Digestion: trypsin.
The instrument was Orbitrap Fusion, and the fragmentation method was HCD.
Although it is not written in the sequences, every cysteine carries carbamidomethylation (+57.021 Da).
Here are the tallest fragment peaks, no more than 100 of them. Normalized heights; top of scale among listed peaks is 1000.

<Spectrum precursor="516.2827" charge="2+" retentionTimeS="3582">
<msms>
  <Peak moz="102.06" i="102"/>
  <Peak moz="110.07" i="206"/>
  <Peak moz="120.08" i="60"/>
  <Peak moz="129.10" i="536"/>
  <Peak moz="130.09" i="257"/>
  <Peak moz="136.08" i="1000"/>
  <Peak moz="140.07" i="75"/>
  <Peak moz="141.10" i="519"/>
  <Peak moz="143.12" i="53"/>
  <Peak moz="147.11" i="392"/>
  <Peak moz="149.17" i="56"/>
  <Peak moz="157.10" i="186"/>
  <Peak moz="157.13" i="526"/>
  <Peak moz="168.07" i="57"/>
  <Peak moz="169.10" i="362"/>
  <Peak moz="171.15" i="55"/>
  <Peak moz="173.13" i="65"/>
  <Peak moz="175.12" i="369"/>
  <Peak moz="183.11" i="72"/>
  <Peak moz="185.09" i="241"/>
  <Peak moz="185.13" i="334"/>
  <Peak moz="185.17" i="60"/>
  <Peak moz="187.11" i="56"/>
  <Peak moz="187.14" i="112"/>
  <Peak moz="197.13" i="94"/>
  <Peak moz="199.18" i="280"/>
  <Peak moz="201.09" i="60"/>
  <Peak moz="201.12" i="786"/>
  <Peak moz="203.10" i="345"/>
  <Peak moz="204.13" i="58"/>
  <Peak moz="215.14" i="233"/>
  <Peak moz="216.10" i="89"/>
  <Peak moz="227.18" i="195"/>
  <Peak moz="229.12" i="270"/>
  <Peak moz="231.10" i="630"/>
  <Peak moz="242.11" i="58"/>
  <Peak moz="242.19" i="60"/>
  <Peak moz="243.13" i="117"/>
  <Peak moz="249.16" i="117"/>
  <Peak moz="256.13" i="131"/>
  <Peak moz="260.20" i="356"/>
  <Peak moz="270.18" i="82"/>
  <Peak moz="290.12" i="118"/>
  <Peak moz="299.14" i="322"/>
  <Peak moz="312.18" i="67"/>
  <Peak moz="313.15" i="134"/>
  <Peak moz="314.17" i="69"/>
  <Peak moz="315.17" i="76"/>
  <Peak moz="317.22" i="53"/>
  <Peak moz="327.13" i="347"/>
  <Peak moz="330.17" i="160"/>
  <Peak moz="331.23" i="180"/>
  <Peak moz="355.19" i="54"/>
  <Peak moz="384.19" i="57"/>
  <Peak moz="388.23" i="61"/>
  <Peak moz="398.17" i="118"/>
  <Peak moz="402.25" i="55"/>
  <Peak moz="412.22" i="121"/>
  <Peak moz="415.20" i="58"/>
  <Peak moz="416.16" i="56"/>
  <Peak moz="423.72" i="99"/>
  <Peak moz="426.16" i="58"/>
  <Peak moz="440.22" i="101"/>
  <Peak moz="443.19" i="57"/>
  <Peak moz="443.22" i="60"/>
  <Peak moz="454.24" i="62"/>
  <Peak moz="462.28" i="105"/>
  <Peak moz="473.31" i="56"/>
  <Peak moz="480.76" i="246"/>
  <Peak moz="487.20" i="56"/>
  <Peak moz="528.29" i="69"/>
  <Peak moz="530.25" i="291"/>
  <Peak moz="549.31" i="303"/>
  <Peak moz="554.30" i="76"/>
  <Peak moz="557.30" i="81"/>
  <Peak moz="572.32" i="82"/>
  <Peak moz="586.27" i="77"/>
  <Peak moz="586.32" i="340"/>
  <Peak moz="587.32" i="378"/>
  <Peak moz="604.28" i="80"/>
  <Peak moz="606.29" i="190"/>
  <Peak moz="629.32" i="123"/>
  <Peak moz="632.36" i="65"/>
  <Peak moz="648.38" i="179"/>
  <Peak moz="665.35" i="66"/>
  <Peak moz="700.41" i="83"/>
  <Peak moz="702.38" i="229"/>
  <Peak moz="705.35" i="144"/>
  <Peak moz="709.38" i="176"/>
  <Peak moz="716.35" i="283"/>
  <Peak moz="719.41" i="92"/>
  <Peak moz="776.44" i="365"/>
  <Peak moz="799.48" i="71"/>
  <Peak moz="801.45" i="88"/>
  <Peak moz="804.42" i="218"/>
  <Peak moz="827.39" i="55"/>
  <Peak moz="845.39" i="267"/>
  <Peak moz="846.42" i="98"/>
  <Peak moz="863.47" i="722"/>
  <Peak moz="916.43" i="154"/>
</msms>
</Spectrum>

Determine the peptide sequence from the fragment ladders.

The uncharged mass of the precursor at m/z 516.2827 (2+) is 1030.551 Da.

The y-ion series, read from the C-terminus, with a start of 19.018 (water plus a proton):
y1 147.11: +128.09 = K
y2 260.20: +113.09 = L/I
y3 331.23: +71.03 = A
y4 462.28: +131.05 = M
y5 549.31: +87.03 = S
y6 648.38: +99.07 = V
y7 719.41: +71.03 = A
y8 776.44: +57.03 = G
y9 863.47: +87.03 = S
Remaining mass between the last y ion and MH+: 168.09 = a gap (could be A + P, in either order)

From the N-terminus, the b series, with one proton (1.007) as its origin:
b2 169.10: +168.09 = a gap (could be A + P, in either order)
b3 256.13: +87.03 = S
b4 313.15: +57.02 = G
b5 384.19: +71.04 = A

These singly charged ions give only part of the sequence: <gap 168.09>SGAVSMALK. I and L are not distinguished.

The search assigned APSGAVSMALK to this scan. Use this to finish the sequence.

168.09: AP, 168.090 by calculation
Calculated mass 1030.548 Da; observed 1030.551 Da.

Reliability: 0.99
Labelled peaks:
| m/z | ion |
|---|---|
| 863.47 | y9 |
| 129.10 | y1-H2O |
| 141.10 | a2 |
| 147.11 | y1 |
| 776.44 | y8 |
| 169.10 | b2 |
| 260.20 | y2 |
| 549.31 | y5 |
| 130.09 | y1-NH3 |
| 480.76 | y10^2 |
| 331.23 | y3 |
| 648.38 | y6 |
| 313.15 | b4 |
| 256.13 | b3 |
| 412.22 | internal PSGAV |
| 290.12 | internal SMA |
| 462.28 | y4 |
| 423.72 | y9-NH3^2 |
| 719.41 | y7 |
| 216.10 | internal SGA |
| 315.17 | internal SGAV |
| 242.19 | y2-H2O |
| 242.11 | internal PSG |
| 384.19 | b5 |